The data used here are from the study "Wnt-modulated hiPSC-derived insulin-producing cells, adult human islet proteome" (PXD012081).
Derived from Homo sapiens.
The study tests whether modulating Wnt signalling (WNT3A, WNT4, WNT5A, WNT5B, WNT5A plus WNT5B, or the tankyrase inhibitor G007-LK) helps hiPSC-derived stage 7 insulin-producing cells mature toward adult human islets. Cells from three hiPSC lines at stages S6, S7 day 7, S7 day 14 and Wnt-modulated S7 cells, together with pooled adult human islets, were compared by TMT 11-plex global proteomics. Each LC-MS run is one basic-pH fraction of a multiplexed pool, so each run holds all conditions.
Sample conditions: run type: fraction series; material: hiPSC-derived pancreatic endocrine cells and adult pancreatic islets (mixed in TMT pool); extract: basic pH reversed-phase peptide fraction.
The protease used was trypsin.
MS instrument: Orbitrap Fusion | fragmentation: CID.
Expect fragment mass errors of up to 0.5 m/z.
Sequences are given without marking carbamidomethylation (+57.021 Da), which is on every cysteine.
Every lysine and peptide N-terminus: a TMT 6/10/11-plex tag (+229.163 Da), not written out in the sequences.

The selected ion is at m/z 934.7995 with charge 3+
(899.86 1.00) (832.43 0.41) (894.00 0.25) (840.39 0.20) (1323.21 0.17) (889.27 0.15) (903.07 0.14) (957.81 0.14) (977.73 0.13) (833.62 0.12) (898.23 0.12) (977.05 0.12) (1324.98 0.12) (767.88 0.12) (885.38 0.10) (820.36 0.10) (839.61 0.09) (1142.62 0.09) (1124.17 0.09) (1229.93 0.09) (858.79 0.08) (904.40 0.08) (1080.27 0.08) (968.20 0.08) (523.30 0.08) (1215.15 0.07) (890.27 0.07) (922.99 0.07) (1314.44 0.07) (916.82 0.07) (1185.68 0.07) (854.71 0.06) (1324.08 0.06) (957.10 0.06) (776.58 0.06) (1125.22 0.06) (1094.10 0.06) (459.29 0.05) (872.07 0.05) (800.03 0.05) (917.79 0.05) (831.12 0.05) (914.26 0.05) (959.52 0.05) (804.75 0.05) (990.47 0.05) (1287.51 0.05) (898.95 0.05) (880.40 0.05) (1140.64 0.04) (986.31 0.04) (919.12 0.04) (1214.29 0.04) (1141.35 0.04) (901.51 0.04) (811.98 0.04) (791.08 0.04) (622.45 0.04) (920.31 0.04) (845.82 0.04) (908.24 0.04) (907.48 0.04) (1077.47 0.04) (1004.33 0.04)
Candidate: DNAFNMSDKTSEDICLQLSR
Probability: 99%
Modifications: only the fixed ones
Chemical formula: C111[13C]8H194N30[15N]2O41S2
Precursor mass error: +1.3 ppm
From protein: Motile sperm domain-containing protein 2 (MOSPD2, Q8NHP6)
Species: Homo sapiens
Observed mass: 2801.377 Da
Order taken from the database: A3-D8, K9-E12, I14-C15, L16-R20
Ion assignments:
b2	459.29
y19^3	820.36
y12^2	840.39
y7 or y13-NH3^2	889.27
b12^2	899.86
b6-H2O	904.40
b13^2	957.81
b15^2	1094.10
y19^2	1229.93